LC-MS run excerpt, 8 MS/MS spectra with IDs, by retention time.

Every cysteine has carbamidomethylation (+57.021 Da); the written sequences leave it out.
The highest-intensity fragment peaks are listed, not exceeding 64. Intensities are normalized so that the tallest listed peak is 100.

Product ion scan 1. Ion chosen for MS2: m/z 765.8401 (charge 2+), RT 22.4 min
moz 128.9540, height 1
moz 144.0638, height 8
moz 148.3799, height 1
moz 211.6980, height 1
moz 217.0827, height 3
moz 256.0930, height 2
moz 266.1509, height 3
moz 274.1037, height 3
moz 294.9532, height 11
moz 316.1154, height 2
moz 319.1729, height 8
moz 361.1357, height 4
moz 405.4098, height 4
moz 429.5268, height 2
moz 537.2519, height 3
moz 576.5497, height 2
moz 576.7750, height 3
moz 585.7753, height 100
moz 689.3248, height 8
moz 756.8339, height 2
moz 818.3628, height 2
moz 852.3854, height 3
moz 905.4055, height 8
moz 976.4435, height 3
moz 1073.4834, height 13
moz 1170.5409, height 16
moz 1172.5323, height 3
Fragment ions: 585.7753 y12++, 1170.5409 y12, 1073.4834 y11, 689.3248 y7, 319.1729 y3, 905.4055 y9, 361.1357 b4, 274.1037 b3, 217.0827 b2, 266.1509 internal PPA, 537.2519 y11++, 976.4435 y10, 576.7750 y12-H2O++, 818.3628 y8, 756.8339 precursor-H2O++, 256.0930 b3-H2O
Candidate: DTGSPPASEGPTDGSR [high, 99%]
Chemical formula: C60H95N19O28; Taxon: Homo sapiens; Precursor neutral mass: 1529.666 Da

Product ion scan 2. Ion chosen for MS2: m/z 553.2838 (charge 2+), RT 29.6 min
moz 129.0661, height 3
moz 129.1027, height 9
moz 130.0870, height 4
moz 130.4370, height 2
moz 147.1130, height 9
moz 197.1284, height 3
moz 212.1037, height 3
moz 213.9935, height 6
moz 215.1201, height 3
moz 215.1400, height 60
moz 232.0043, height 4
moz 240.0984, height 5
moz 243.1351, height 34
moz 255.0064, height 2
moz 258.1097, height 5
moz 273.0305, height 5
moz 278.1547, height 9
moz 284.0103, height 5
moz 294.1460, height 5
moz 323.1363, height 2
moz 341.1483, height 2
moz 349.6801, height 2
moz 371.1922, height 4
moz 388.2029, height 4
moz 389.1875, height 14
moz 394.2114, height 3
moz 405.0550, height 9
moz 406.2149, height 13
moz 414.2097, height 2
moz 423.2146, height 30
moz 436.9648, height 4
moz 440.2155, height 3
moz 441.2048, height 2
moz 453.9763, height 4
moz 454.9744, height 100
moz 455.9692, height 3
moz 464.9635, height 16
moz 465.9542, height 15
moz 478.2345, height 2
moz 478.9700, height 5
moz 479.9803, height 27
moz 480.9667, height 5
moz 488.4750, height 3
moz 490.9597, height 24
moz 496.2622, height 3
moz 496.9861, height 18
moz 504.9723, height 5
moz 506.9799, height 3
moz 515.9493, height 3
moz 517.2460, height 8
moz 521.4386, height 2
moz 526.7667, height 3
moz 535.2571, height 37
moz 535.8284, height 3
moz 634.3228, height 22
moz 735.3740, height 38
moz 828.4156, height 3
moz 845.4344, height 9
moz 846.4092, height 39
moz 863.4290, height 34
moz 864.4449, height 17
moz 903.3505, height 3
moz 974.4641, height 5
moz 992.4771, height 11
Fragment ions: 215.1400 a2, 846.4092 y7-NH3, 735.3740 y6, 535.2571 y4, 243.1351 b2, 863.4290 y7, 423.2146 y7-H2O++, 634.3228 y5, 389.1875 y3-NH3, 406.2149 y3, 992.4771 y8, 147.1130 y1, 845.4344 y7-H2O, 129.1027 y1-H2O, 278.1547 y2, 517.2460 y4-H2O, 240.0984 internal EQ-H2O, 258.1097 internal EQ, 974.4641 y8-H2O, 388.2029 y3-H2O, 130.0870 y1-NH3, 371.1922 b3, 828.4156 b7
Candidate: LEQTVEQMK [high, 99%]
Chemical formula: C46H80N12O17S; Taxon: Homo sapiens; Precursor neutral mass: 1104.553 Da

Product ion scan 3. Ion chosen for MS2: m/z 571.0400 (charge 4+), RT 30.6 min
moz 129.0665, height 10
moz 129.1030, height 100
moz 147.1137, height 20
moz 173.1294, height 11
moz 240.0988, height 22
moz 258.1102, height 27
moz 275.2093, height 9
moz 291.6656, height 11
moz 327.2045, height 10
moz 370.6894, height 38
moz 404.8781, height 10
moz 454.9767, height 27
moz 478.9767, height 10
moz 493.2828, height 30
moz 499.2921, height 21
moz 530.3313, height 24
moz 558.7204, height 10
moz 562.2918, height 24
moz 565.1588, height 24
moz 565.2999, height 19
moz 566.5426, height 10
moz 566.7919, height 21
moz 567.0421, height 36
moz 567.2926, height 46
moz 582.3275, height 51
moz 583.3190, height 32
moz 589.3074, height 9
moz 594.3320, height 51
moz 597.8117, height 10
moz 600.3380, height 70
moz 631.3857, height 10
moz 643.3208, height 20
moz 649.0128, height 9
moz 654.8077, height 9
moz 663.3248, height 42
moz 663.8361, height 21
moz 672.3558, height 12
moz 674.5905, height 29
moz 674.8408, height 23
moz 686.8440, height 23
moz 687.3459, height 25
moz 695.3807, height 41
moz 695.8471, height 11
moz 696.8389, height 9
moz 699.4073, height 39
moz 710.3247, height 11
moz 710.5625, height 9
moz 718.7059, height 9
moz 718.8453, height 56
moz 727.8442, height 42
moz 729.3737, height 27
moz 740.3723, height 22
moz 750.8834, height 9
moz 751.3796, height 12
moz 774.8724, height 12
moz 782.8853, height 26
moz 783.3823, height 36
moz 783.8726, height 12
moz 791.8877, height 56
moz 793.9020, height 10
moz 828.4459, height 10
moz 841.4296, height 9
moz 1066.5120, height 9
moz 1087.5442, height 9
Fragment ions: 129.1030 y1-H2O, 600.3380 b5, 718.8453 y12-NH3++, 791.8877 y13++, 582.3275 b5-H2O, 594.3320 y5, 567.2926 precursor-NH3++++ 13C2, 663.3248 y11++, 695.3807 y6, 699.4073 b6, 783.3823 y13-NH3++, 567.0421 precursor-NH3++++ 13C, 583.3190 b5-NH3, 493.2828 y4, 258.1102 internal EQ, 729.3737 b12++, 782.8853 y13-H2O++, 530.3313 y5-CH4SO, 240.0988 internal EQ-H2O, 663.8361 b11-NH3++, 499.2921 b4, 566.7919 precursor-NH3++++, 147.1137 y1, 672.3558 b11++, 291.6656 b5-H2O++, 566.5426 precursor-H2O++++, 597.8117 y10++, 793.9020 b13++, 828.4459 b7, 1087.5442 b9, 589.3074 y10-NH3++, 275.2093 y2, 1066.5120 y9, 841.4296 y14++
Candidate: KLEQTVEQMKQNETTAM(+15.99)KK [fairly high, 90%]
Chemical formula: C94H165N27O34S2; Taxon: Homo sapiens; Precursor neutral mass: 2280.131 Da

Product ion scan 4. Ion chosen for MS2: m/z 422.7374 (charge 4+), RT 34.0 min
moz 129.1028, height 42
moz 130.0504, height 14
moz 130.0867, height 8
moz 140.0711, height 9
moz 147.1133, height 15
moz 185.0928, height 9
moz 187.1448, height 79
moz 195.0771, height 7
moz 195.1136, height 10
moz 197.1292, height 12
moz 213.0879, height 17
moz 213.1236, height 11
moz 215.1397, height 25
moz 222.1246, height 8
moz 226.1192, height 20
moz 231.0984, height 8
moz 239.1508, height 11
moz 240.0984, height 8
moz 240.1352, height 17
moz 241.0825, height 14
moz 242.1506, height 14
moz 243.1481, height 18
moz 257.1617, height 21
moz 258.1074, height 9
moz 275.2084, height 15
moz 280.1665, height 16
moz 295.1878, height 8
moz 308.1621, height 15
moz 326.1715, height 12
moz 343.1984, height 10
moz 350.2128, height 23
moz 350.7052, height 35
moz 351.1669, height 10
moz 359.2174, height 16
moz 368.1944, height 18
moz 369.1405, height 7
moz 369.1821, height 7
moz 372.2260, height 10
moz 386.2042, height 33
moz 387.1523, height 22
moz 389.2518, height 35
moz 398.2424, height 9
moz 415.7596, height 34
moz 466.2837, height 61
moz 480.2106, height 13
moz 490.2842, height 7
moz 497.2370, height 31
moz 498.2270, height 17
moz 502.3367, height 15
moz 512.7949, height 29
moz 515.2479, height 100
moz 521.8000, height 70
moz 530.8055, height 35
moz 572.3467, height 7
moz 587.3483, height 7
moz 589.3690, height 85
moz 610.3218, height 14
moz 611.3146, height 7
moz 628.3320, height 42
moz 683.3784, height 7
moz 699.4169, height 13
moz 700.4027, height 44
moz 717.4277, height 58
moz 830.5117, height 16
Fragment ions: 515.2479 b4, 589.3690 y5, 187.1448 internal TL-CO, 521.8000 y9-H2O++, 466.2837 y8++, 717.4277 y6, 700.4027 y6-NH3, 129.1028 y1-H2O, 628.3320 b5, 389.2518 y3, 350.7052 y6-NH3++, 530.8055 y9++, 415.7596 y7++, 386.2042 b3, 497.2370 b4-H2O, 215.1397 internal TL, 350.2128 y6-H2O++, 387.1523 internal QEE, 257.1617 b2, 243.1481 internal NK, 368.1944 b3-H2O, 213.0879 internal ET-H2O, 240.1352 b2-NH3, 359.2174 y6++, 830.5117 y7, 147.1133 y1, 275.2084 y2, 502.3367 y4, 242.1506 internal LQ, 610.3218 b5-H2O, 699.4169 y6-H2O, 197.1292 y5+++, 239.1508 b2-H2O, 343.1984 internal TLQ, 372.2260 y3-NH3, 185.0928 b3-NH3++, 258.1074 internal QE, 130.0867 y1-NH3, 231.0984 internal ET, 240.0984 internal QE-H2O, 295.1878 y5++, 369.1821 b3-NH3, 369.1405 internal QEE-H2O, 587.3483 y10++, 572.3467 y5-NH3
Candidate: KQEELETLQSINKK [high, 99%]
Chemical formula: C72H126N20O26; Taxon: Homo sapiens; Precursor neutral mass: 1686.920 Da

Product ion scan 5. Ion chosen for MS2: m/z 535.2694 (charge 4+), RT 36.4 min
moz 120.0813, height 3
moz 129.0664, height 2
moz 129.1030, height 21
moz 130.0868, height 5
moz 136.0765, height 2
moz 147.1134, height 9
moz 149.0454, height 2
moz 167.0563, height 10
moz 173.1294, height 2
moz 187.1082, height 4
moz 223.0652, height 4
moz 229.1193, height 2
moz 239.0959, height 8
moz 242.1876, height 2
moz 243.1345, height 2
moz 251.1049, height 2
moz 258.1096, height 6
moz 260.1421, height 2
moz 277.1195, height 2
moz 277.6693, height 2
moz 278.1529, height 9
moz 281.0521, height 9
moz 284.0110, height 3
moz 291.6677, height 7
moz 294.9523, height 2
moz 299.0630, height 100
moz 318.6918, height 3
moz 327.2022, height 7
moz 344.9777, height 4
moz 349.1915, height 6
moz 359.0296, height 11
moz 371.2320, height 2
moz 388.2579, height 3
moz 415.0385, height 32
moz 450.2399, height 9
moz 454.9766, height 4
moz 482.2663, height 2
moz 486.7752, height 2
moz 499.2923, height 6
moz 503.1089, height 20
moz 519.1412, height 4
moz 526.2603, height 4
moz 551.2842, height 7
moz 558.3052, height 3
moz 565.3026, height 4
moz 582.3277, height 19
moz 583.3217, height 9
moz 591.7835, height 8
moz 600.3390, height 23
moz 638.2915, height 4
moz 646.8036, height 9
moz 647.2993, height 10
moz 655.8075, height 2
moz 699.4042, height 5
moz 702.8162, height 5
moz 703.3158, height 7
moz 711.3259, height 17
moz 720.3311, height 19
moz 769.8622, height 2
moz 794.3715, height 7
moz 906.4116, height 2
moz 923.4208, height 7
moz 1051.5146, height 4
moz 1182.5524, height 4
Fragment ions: 600.3390 b5, 129.1030 y1-H2O, 720.3311 y12++, 582.3277 b5-H2O, 711.3259 y12-H2O++, 647.2993 y11-NH3++, 278.1529 y2, 646.8036 y11-H2O++, 147.1134 y1, 450.2399 y4, 591.7835 y10++, 291.6677 b5-H2O++, 923.4208 y8, 794.3715 y7, 551.2842 y5, 349.1915 y3, 499.2923 b4, 130.0868 y1-NH3, 699.4042 b6, 1051.5146 y9, 1182.5524 y10, 526.2603 y9++, 260.1421 y2-H2O, 371.2320 b3, 482.2663 b4-NH3, 655.8075 y11++, 242.1876 b2, 769.8622 y13++
Candidate: KLEQTVEQMKQ(+0.98)NETTAMK [fairly high, 90%]; alternatively KLEQTVEQMKQN(+0.98)ETTAMK [very low, 10%]
These differ only in where the modification sits.
Chemical formula: C88H152N24O33S2; Taxon: Homo sapiens; Precursor neutral mass: 2137.048 Da

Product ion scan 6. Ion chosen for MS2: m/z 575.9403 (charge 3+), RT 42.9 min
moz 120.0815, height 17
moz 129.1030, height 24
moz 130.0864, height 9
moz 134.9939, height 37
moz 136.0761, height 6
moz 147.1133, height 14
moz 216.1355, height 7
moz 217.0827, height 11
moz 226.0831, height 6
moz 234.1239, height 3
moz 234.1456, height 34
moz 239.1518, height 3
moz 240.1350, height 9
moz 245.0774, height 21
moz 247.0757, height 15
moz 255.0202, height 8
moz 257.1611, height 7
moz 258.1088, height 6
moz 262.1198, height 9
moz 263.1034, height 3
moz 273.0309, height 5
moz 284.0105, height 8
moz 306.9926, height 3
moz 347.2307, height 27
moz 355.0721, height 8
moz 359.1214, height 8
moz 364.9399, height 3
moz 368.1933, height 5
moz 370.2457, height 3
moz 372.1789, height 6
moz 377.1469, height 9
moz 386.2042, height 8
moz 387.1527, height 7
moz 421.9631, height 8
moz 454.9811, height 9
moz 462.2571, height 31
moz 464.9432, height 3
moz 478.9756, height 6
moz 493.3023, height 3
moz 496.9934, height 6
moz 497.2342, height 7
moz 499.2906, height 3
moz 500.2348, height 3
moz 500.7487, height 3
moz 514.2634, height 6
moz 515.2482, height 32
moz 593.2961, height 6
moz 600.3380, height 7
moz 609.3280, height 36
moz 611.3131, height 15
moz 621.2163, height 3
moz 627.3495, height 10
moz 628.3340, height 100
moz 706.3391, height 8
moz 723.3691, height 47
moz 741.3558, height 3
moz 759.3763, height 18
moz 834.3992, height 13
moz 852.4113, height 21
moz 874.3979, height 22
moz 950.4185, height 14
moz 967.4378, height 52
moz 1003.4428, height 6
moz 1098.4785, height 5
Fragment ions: 628.3340 b5, 967.4378 y8, 723.3691 y6, 609.3280 y5, 234.1456 y2, 515.2482 b4, 462.2571 y4, 347.2307 y3, 129.1030 y1-H2O, 874.3979 b7, 245.0774 internal DE, 852.4113 y7, 759.3763 b6, 120.0815 imm. F, 247.0757 internal MD, 950.4185 y8-NH3, 147.1133 y1, 834.3992 y7-H2O, 217.0827 internal DE-CO, 262.1198 internal NF, 240.1350 b2-NH3, 377.1469 internal NFD, 130.0864 y1-NH3, 386.2042 b3, 359.1214 internal DEN, 706.3391 y6-NH3, 600.3380 a5, 216.1355 y2-H2O, 387.1527 internal QQ(+0.98)E, 257.1611 b2, 497.2342 b4-H2O, 1003.4428 b8, 372.1789 internal Q(+0.98)EL, 258.1088 internal QQ(+0.98), 368.1933 b3-H2O, 1098.4785 y9, 263.1034 internal FD, 500.2348 internal QQ(+0.98)EL, 239.1518 b2-H2O, 741.3558 b6-H2O, 234.1239 internal NF-CO
Candidate: KQQ(+0.98)ELMDENFDLSK [high, 98%]
Chemical formula: C73H116N18O28S; Taxon: Homo sapiens; Precursor neutral mass: 1724.799 Da

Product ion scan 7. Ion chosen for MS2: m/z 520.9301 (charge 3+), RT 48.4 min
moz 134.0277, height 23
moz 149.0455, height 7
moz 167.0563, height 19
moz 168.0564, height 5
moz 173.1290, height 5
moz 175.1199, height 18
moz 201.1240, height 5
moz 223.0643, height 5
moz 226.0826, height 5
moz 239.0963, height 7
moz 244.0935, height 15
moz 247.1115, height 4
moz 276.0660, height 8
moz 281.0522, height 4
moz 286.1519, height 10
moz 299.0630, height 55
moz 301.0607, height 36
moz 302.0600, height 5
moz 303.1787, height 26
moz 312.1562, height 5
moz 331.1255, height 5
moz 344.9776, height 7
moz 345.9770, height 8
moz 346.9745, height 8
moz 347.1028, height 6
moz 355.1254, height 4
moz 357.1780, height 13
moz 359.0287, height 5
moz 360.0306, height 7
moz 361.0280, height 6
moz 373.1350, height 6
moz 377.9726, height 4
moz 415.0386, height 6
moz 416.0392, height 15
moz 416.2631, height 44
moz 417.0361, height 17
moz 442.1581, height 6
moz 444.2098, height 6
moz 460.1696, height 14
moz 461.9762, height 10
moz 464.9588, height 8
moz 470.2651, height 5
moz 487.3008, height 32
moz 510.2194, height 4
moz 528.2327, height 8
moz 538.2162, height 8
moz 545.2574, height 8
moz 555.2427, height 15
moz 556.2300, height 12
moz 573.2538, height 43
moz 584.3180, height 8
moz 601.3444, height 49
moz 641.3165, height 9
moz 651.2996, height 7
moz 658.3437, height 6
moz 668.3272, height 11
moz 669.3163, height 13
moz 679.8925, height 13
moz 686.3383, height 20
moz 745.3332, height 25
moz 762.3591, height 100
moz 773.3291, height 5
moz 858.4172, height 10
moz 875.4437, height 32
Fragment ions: 762.3591 y6, 416.2631 y3, 573.2538 b5, 875.4437 y7, 487.3008 y4, 303.1787 y2, 745.3332 y6-NH3, 686.3383 b6, 175.1199 y1, 555.2427 b5-H2O, 244.0935 internal EN, 460.1696 internal SENE, 669.3163 b6-NH3, 357.1780 internal NEI, 556.2300 b5-NH3, 668.3272 b6-H2O, 858.4172 y7-NH3, 286.1519 y2-NH3, 276.0660 internal CN(+0.98), 545.2574 a5, 444.2098 b4, 347.1028 internal CN(+0.98)A, 658.3437 a6, 373.1350 internal ENE, 331.1255 internal SEN, 470.2651 internal NEII, 226.0826 internal EN-H2O, 312.1562 b3-H2O, 173.1290 a2, 201.1240 b2, 355.1254 internal ENE-H2O
Candidate: LSENEIICN(+0.98)ALQR [high, 99%]
Chemical formula: C64H109N19O24S; Taxon: Homo sapiens; Precursor neutral mass: 1559.768 Da

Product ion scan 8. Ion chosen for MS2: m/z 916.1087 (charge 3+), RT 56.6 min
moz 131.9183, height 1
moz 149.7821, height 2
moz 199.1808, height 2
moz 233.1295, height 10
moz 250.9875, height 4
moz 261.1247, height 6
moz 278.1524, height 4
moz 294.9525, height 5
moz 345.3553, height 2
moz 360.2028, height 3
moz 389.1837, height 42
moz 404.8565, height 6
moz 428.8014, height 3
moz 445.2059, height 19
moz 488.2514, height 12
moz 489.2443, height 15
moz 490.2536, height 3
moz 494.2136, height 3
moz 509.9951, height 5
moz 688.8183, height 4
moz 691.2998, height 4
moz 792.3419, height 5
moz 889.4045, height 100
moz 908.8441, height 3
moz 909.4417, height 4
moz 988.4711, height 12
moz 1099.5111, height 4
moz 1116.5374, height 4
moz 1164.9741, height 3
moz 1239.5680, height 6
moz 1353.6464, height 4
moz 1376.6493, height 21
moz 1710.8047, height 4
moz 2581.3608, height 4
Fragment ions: 889.4045 y9, 389.1837 internal PYQ, 1376.6493 y13, 445.2059 y9++, 489.2443 y5, 488.2514 internal PYQV, 988.4711 y10, 233.1295 internal PY-CO, 1239.5680 b11-H2O, 261.1247 internal PY, 792.3419 y8, 1116.5374 y11, 688.8183 y13++, 691.2998 y7, 909.4417 b8, 1353.6464 b12-NH3, 1099.5111 y11-NH3, 360.2028 y4, 199.1808 a2
Candidate: LLSYM(+15.99)GLDFNSLPYQVPTSDEGGAR [fairly high, 90%]
Chemical formula: C121H184N30O41S; Taxon: Homo sapiens; Precursor neutral mass: 2745.304 Da

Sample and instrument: Taxon: Homo sapiens. Proteins were digested with trypsin. Fragmentation used: HCD.